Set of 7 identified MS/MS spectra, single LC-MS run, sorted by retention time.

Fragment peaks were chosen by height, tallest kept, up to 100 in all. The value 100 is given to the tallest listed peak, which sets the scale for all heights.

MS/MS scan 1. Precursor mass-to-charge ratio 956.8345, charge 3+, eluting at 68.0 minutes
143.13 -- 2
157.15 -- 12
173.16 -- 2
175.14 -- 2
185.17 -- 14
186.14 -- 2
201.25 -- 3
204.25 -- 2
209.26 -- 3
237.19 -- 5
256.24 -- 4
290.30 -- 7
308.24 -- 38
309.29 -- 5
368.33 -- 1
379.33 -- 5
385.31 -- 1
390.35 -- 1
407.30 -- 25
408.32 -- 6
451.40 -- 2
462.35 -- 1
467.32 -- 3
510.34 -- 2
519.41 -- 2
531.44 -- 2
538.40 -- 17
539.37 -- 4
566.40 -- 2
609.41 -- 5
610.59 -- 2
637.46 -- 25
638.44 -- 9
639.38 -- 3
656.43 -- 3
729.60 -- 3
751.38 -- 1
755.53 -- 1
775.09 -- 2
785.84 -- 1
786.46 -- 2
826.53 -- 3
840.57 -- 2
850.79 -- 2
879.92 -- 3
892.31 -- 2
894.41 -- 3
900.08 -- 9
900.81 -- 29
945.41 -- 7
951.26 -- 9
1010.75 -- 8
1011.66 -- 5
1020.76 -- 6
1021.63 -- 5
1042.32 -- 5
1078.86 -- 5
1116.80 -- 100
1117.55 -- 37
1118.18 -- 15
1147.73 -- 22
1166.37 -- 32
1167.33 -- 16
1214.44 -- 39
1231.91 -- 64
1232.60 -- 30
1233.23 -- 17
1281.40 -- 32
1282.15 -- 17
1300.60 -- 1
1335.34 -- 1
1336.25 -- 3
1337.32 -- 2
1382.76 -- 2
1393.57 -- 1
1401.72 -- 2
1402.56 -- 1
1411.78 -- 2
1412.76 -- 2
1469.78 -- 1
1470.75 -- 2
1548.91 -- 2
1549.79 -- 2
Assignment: GLHVMVPDIVQMHIETLEAVHRESK
ID confidence: 99%
Explained peaks:
  290.30 b3-H2O
  308.24 b3
  379.33 a4
  407.30 b4
  408.32 b4+i
  510.34 a5
  538.40 b5
  539.37 b5+i
  609.41 a6
  637.46 b6
  638.44 b6+i
  656.43 y5
  729.60 b13^2
  775.09 y13^2
  826.53 y7
  840.57 y14^2
  951.26 precursor-H2O^3
  1010.75 y17^2
  1116.80 y19^2
  1166.37 y20^2
  1231.91 y21^2
  1281.40 y22^2
  1411.78 y12
  1412.76 y12+i
  1548.91 y13
  1549.79 y13+i

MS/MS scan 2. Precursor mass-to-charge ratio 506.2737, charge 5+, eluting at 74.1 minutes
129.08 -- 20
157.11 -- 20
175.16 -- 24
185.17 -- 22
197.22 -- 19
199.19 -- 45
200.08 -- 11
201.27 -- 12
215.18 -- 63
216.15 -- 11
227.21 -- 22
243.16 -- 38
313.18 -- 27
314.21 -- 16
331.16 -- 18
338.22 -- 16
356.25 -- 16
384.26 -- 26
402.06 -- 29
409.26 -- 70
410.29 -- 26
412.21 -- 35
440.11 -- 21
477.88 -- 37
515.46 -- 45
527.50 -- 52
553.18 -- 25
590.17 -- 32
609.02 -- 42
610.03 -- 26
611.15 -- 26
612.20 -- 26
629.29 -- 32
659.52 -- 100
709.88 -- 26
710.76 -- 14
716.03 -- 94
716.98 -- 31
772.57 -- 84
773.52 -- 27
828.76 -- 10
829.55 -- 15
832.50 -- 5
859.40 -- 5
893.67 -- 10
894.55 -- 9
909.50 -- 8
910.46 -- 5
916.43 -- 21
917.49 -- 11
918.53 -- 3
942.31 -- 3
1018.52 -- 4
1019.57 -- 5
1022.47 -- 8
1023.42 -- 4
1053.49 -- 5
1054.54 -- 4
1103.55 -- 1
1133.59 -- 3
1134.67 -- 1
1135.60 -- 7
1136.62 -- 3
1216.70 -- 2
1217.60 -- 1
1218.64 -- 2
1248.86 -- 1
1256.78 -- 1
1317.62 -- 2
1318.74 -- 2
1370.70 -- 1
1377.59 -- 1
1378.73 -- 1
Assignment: ESNVQALEILLTYHGSHLLPHR
ID confidence: 99%
Explained peaks:
  175.16 y1
  199.19 b2-H2O
  313.18 b3-H2O
  331.16 b3
  409.26 y3
  410.29 y3+i
  412.21 b4-H2O
  440.11 y11^3
  477.88 y12^3
  515.46 y13^3
  527.50 y9^2
  553.18 y14^3
  609.02 y10^2
  629.29 b6
  659.52 y11^2
  716.03 y12^2
  772.57 y6 or y13^2
  828.76 y14^2
  859.40 y7
  893.67 y15^2
  916.43 y8
  917.49 y8+i
  1053.49 y9
  1054.54 y9+i
  1216.70 y10
  1217.60 y10+i
  1317.62 y11
  1318.74 y11+i

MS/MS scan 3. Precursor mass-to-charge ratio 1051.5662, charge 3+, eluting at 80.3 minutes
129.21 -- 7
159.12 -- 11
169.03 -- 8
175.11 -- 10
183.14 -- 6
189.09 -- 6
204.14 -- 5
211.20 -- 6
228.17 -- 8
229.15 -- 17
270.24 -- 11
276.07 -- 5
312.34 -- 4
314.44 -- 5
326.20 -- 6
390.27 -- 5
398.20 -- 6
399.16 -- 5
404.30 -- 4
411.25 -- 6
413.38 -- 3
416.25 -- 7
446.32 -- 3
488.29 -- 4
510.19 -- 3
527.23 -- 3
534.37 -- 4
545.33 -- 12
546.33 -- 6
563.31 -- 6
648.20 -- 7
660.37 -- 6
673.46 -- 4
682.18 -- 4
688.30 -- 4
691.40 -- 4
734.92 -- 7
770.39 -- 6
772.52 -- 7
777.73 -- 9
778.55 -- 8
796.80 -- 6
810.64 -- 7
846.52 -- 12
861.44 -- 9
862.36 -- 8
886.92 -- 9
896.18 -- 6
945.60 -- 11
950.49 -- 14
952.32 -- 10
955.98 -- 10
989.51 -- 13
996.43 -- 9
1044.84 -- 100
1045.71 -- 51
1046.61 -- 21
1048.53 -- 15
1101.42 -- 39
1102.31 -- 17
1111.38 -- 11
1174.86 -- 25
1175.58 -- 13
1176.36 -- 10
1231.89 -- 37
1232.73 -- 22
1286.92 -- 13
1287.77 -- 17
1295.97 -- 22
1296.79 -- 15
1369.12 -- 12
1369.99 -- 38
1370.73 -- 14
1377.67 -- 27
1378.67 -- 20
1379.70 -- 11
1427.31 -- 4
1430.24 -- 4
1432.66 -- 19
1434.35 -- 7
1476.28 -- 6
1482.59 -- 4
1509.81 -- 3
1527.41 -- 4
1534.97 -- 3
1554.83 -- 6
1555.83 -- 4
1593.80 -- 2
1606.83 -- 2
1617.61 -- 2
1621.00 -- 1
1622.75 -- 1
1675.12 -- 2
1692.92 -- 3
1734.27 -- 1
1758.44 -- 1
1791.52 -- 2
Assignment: TSVQFQNFLPTVVHPGDLQTQLAVQTKR
ID confidence: 99%
Explained peaks:
  175.11 y1
  189.09 b2
  270.24 b3-H2O
  398.20 b4-H2O
  404.30 y3
  416.25 b4
  545.33 b5-H2O
  563.31 b5
  673.46 b6-H2O
  691.40 b6
  846.52 y15^2
  886.92 y16-H2O^2
  896.18 y16^2
  945.60 y17^2
  952.32 b8
  955.98 y25^3
  996.43 y18^2
  1044.84 y19^2 or y9
  1048.53 b9-NH3
  1101.42 y20^2
  1174.86 y21^2
  1231.89 y22^2
  1286.92 y23-H2O^2
  1295.97 y23^2
  1369.12 y24^2
  1554.83 y14
  1555.83 y14+i

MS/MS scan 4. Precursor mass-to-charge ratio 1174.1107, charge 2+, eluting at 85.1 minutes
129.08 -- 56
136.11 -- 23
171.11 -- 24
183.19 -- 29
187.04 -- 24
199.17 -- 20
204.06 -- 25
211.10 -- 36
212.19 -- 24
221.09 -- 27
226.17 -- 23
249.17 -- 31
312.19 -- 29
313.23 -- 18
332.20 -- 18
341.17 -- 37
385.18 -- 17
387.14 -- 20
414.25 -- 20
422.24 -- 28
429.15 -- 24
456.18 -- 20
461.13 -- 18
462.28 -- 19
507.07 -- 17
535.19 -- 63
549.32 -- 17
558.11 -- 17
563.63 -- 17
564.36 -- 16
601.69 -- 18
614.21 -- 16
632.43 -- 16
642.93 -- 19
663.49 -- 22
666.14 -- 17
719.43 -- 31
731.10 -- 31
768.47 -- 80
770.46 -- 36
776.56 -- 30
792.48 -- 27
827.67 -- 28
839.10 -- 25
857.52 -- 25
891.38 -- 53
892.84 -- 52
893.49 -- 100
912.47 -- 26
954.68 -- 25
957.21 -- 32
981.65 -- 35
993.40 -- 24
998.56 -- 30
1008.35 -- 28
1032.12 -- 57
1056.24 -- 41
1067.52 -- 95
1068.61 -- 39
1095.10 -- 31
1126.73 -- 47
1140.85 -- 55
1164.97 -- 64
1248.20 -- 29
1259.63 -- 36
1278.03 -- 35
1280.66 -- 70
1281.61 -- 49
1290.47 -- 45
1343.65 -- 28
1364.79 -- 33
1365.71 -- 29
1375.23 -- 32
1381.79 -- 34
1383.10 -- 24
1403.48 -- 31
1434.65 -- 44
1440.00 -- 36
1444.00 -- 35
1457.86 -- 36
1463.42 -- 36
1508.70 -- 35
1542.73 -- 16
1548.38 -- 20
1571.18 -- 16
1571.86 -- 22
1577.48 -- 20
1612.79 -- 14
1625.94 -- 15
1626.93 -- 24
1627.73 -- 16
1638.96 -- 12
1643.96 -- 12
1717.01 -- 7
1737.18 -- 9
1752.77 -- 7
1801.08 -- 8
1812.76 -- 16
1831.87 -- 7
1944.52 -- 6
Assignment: VGQHLGALDYLLPEEYTSTLK
ID confidence: 90%
Explained peaks:
  129.08 a2
  136.11 immonium Y
  422.24 b4
  535.19 b5
  549.32 y5
  564.36 a6
  663.49 b7
  776.56 b8
  891.38 b9
  954.68 y17-H2O^2
  1032.12 y18^2
  1067.52 y9
  1068.61 y9+i
  1164.97 precursor-H2O^2
  1280.66 b12
  1281.61 b12+i
  1571.86 y13
  1812.76 y16

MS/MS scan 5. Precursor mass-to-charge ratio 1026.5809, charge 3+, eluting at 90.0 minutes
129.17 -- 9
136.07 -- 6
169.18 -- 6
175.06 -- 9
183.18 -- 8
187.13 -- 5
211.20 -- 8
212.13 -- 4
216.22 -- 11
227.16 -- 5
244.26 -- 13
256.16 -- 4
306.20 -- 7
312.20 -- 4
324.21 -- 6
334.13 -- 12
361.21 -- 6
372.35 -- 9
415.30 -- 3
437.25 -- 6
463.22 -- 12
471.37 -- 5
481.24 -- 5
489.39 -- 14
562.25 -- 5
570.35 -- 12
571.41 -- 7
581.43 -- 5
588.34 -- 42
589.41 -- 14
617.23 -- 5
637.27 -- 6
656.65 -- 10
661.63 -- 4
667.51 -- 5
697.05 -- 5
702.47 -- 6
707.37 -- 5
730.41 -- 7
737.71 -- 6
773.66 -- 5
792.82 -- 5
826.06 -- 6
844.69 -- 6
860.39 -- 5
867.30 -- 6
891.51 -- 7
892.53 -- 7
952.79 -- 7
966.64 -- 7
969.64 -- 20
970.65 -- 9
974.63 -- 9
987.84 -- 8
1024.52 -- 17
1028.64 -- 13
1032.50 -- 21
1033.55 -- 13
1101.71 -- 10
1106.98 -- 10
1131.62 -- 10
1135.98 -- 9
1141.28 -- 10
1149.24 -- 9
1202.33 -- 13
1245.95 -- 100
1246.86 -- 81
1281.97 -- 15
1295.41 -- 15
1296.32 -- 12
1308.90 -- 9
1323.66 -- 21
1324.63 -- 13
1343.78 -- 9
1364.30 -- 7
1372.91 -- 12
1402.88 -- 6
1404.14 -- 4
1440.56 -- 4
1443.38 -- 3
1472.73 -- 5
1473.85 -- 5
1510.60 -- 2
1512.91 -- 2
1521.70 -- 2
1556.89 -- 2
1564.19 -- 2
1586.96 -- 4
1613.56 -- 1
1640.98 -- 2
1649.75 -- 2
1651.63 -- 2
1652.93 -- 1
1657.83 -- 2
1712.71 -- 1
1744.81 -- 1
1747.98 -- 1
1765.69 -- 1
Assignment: SSVSKVPLLLPNVSALESQIEMGNIVKPK
ID confidence: 90%
Explained peaks:
  129.17 y1-H2O
  175.06 b2
  244.26 y2
  256.16 b3-H2O
  361.21 b4
  372.35 y3
  489.39 b5
  570.35 b6-H2O
  588.34 b6
  589.41 b6+i
  667.51 b7-H2O
  702.47 b14-H2O^2
  966.64 b19-H2O^2
  1024.52 b10
  1032.50 b20^2
  1131.62 y21-H2O^2
  1245.95 y23^2
  1295.41 y24^2 or b25-H2O^2
  1343.78 y12
  1402.88 y26^2
  1443.38 y27-H2O^2
  1472.73 y13
  1473.85 y13+i

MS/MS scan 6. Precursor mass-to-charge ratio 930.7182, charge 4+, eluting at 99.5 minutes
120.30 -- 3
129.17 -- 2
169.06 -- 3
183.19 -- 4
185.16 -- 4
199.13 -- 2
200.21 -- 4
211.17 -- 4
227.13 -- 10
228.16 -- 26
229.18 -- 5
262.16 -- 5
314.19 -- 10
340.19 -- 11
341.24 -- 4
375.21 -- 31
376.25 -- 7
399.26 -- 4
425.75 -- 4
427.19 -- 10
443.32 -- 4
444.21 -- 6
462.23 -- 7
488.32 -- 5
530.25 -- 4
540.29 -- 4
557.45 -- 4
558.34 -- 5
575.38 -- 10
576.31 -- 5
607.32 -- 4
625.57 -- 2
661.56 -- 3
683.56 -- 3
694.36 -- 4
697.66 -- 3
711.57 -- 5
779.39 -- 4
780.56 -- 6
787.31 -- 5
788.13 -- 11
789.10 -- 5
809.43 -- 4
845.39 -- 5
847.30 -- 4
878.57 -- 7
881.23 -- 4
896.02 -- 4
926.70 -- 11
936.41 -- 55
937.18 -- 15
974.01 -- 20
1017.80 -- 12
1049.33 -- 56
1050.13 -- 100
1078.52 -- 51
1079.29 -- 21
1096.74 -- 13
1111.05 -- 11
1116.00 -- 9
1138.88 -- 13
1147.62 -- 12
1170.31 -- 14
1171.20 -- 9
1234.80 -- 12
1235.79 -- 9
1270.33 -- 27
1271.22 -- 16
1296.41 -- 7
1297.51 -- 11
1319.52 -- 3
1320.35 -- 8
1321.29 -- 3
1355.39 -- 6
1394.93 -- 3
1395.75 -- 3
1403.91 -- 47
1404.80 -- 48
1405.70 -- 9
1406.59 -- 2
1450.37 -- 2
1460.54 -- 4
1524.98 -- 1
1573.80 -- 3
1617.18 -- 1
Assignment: LNFLSPELPAVAEFSTNETMGHSADRLAAAFAVSR
ID confidence: 90%
Explained peaks:
  200.21 a2
  211.17 b2-NH3
  228.16 b2
  262.16 y2
  375.21 b3
  376.25 b3+i
  488.32 b4
  557.45 b5-H2O
  558.34 b5-NH3
  575.38 b5
  576.31 b5+i
  780.56 y22^3
  881.23 y17^2
  936.41 y27^3
  974.01 y28^3
  1049.33 y30^3
  1078.52 y31^3
  1096.74 y21^2 or b20^2
  1116.00 y32^3 or b21-H2O^2
  1170.31 y22^2
  1234.80 y23^2
  1270.33 y24^2
  1355.39 y26^2
  1403.91 y27^2
  1460.54 y28^2

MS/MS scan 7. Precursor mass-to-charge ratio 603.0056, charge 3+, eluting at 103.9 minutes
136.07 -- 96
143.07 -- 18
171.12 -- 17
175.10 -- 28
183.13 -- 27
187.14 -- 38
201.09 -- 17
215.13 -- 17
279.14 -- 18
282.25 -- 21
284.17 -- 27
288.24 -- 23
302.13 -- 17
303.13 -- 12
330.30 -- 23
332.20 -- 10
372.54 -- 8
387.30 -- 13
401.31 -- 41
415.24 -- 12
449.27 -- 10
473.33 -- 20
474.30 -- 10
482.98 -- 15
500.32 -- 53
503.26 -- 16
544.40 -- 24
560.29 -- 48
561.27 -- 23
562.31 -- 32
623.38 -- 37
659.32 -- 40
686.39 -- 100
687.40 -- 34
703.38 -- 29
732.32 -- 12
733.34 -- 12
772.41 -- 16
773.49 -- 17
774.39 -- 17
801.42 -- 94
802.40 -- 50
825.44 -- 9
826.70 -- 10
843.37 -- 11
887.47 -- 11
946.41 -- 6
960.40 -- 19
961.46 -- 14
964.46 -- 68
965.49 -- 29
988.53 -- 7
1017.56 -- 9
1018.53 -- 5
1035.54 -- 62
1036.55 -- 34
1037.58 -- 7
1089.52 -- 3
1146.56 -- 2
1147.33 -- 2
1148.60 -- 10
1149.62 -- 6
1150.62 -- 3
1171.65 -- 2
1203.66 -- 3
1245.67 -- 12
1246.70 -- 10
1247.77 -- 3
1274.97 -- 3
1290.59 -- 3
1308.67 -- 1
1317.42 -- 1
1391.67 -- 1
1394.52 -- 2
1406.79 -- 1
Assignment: LTSLFPIAYDGEVLLR
ID confidence: 99%
Explained peaks:
  136.07 immonium Y
  175.10 y1
  187.14 a2
  201.09 y3^2
  215.13 b2
  284.17 b3-H2O
  288.24 y2
  302.13 b3
  330.30 b6^2
  401.31 y3
  415.24 b4
  482.98 y8^2
  500.32 y4
  562.31 b5
  623.38 y11^2
  659.32 b6
  686.39 y6
  687.40 y6+i
  772.41 b7
  801.42 y7
  802.40 y7+i
  825.44 b8-H2O
  843.37 b8
  946.41 y8-H2O
  964.46 y8
  965.49 y8+i
  988.53 b9-H2O
  1017.56 y9-H2O
  1035.54 y9
  1036.55 y9+i
  1148.60 y10
  1149.62 y10+i
  1245.67 y11
  1246.70 y11+i
  1406.79 b13

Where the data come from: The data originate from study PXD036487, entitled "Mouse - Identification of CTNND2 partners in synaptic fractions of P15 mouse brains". Organism: Mus musculus. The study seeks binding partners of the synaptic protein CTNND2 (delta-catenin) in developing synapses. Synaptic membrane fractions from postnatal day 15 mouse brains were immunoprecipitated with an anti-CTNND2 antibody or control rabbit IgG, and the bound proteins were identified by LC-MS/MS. The sample: strain: Swiss; material: brain synaptic membrane fraction; time: postnatal day 15. Enzyme: trypsin. Mass spectrometer Orbitrap Fusion, fragmentation HCD. MS2 resolution: low (0.5 m/z tolerance).